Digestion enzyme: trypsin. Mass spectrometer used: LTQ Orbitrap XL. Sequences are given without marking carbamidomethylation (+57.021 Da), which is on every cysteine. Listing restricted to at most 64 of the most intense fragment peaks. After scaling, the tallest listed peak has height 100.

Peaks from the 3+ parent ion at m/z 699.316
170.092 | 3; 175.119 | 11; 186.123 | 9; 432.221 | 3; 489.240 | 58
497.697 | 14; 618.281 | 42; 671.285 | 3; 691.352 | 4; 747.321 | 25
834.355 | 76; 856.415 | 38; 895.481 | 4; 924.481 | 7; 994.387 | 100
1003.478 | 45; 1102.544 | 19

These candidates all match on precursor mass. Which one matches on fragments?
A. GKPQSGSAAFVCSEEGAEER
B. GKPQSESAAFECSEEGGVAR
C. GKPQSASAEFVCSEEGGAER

Chosen: C (GKPQSASAEFVCSEEGGAER). b and y ions matched to peaks: 2 for A, 4 for B and 12 for C.

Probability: 99%
Ion assignments:
ion	m/z
y9	994.387
y8	834.355
y5	489.240
b10	1003.478
y6	618.281
b9	856.415
y7	747.321
b11	1102.544
y9^2	497.697
y1	175.119
b2	186.123
y4	432.221